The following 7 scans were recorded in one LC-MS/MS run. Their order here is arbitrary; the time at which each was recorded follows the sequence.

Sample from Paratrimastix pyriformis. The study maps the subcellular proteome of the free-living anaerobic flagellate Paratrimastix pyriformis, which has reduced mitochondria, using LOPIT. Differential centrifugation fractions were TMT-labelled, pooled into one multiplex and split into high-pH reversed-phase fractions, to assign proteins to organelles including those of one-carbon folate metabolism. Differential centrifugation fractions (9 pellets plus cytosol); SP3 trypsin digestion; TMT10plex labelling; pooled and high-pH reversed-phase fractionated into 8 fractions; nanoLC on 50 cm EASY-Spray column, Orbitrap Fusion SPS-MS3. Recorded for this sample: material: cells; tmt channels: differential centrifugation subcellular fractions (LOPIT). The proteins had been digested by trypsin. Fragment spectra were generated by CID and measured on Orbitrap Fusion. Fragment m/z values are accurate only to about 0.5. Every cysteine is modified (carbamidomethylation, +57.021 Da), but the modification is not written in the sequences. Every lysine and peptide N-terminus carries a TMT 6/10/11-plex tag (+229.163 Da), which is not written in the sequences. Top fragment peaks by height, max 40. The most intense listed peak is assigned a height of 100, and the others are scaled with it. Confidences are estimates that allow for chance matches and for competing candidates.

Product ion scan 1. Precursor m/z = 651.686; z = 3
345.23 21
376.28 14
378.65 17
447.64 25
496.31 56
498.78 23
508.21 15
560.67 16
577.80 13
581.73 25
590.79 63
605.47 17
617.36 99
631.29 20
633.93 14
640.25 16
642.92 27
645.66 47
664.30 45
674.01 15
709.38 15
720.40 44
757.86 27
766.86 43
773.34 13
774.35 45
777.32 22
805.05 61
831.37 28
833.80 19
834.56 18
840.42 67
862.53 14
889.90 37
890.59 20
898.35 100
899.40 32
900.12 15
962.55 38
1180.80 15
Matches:
- DLFDRDQGIGVSFVR (99%)
Fragment assignments:
m/z 345.23: b_1
m/z 496.31: b_6^2
m/z 508.21: y_4
m/z 560.67: b_7^2
m/z 605.47: b_3
m/z 617.36: y_11^2
m/z 664.30: y_6
m/z 674.01: b_10^2
m/z 720.40: b_4
m/z 757.86: b_12-H2O^2
m/z 766.86: b_12^2
m/z 777.32: y_7
m/z 805.05: y_14^2
m/z 831.37: b_13-H2O^2
m/z 840.42: b_13^2
m/z 889.90: b_14^2
m/z 962.55: y_9
Retention time: 113.3 min

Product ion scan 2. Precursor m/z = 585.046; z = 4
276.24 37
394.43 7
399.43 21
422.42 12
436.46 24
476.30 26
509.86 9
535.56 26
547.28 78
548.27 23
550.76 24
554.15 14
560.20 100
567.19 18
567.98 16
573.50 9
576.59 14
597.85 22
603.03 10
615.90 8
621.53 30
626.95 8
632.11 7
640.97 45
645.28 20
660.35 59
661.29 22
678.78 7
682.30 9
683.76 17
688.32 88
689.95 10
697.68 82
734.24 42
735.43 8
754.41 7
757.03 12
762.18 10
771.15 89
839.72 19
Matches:
- AFNGDHFDFIFHLAAETR (99%)
Fragment assignments:
m/z 276.24: y_2
m/z 399.43: y_7^2
m/z 436.46: b_6^2
m/z 476.30: y_4
m/z 509.86: b_7^2
m/z 535.56: y_13^3
m/z 547.28: y_5
m/z 548.27: y_5 M+1
m/z 560.20: b_12^3
m/z 567.19: b_8^2
m/z 597.85: b_13^3
m/z 603.03: y_10^2
m/z 621.53: b_14^3
m/z 640.97: b_9^2
m/z 645.28: b_15^3
m/z 660.35: y_6
m/z 661.29: y_6 M+1
m/z 688.32: b_16^3 or b_10-H2O^2
m/z 697.68: b_10^2
m/z 734.24: b_5 or y_12^2
m/z 771.15: b_11^2
m/z 839.72: b_12^2
Retention time: 129.6 min

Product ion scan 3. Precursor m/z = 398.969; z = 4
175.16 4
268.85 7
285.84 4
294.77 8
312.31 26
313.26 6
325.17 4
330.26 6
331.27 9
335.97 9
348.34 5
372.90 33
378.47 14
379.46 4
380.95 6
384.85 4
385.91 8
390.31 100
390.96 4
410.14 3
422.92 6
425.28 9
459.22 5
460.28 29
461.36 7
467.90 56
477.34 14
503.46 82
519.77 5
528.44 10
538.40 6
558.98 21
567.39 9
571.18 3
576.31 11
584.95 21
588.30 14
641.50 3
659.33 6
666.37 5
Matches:
- TEQAMHQILHR (99%)
Fragment assignments:
m/z 175.16: y_1
m/z 294.77: b_3^2
m/z 312.31: y_2 or y_7^3
m/z 331.27: b_1
m/z 335.97: y_8^3
m/z 425.28: y_3
m/z 460.28: b_2
m/z 461.36: b_2 M+1
m/z 467.90: y_7^2
m/z 503.46: y_8^2
m/z 528.44: b_7^2
m/z 538.40: y_4
m/z 567.39: y_9^2
m/z 584.95: b_8^2
m/z 588.30: b_3
m/z 659.33: b_4
m/z 666.37: y_5
Retention time: 56.9 min

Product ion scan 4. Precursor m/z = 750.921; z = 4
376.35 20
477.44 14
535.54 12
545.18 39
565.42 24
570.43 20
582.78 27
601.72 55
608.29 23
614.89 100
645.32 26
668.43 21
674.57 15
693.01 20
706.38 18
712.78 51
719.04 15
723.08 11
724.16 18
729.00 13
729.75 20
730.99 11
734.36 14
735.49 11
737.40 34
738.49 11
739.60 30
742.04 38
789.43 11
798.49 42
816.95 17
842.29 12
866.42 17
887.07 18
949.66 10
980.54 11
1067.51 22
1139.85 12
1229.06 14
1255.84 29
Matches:
- KVLCLGVPVAHLGMSNEEMTK (99%)
Fragment assignments:
m/z 376.35: y_1
m/z 477.44: y_2
m/z 545.18: b_11^3
m/z 565.42: b_6^2
m/z 582.78: b_12^3
m/z 601.72: b_13^3
m/z 608.29: y_3
m/z 614.89: b_7^2
m/z 668.43: b_2-H2O
m/z 674.57: b_15^3
m/z 712.78: b_16^3 or b_9^2
m/z 737.40: y_4
m/z 738.49: y_4 M+1
m/z 739.60: b_10-H2O^2
m/z 798.49: b_18^3
m/z 816.95: b_11^2
m/z 842.29: b_19^3
m/z 866.42: y_5
m/z 887.07: y_14^2
m/z 980.54: y_6
m/z 1067.51: y_7
Retention time: 110.0 min

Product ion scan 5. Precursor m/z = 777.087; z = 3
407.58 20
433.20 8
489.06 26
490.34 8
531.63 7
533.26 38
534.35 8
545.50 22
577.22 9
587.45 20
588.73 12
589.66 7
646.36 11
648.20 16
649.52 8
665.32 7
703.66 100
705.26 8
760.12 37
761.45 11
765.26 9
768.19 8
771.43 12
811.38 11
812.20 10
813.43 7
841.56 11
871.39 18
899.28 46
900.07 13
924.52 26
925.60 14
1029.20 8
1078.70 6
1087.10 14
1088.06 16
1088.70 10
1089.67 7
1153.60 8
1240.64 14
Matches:
- KPEYLSNDLYDTSAVR (99%)
Fragment assignments:
m/z 407.58: b_3^2
m/z 489.06: b_4^2
m/z 533.26: y_5
m/z 534.35: y_5 M+1
m/z 545.50: b_5^2
m/z 577.22: y_10^2
m/z 587.45: b_1
m/z 646.36: b_7^2
m/z 648.20: y_6
m/z 703.66: b_8^2
m/z 760.12: b_9^2
m/z 771.43: precursor-H2O^3
m/z 811.38: y_7
m/z 841.56: b_10^2
m/z 899.28: b_11^2
m/z 924.52: y_8
m/z 925.60: y_8 M+1
m/z 1089.67: b_5
m/z 1153.60: y_10
m/z 1240.64: y_11
Retention time: 92.7 min

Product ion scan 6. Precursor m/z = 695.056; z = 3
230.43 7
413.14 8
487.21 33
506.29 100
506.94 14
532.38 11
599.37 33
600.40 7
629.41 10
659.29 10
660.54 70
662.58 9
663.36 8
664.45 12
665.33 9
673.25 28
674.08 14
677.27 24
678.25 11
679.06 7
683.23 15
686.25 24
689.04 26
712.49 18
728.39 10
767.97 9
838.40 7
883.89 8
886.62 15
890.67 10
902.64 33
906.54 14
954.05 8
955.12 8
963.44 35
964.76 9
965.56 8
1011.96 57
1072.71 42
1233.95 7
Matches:
- SSQQPEGEPSVVKPR (99%)
Fragment assignments:
m/z 506.29: y_7^2
m/z 532.38: b_3
m/z 599.37: y_9^2
m/z 660.54: b_4
m/z 712.49: y_11^2
m/z 883.89: y_14^2
m/z 886.62: b_6
m/z 906.54: b_13^2
m/z 1011.96: y_7
m/z 1072.71: b_8
Retention time: 57.1 min

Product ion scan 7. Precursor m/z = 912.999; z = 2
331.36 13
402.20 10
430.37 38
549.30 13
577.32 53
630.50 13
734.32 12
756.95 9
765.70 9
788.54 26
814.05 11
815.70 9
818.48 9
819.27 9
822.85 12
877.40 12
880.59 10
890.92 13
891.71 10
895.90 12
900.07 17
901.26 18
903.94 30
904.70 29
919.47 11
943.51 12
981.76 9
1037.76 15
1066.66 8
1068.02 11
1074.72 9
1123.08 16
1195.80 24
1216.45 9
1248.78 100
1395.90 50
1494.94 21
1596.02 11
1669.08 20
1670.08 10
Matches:
- TVFPNMFEVATALR (99%)
Fragment assignments:
m/z 331.36: b_1
m/z 430.37: b_2
m/z 577.32: b_3
m/z 630.50: y_6
m/z 788.54: b_5
m/z 903.94: precursor-H2O^2
m/z 919.47: b_6
m/z 1037.76: y_9
m/z 1066.66: b_7
m/z 1195.80: b_8
m/z 1248.78: y_11
m/z 1395.90: y_12
m/z 1494.94: y_13
Retention time: 150.9 min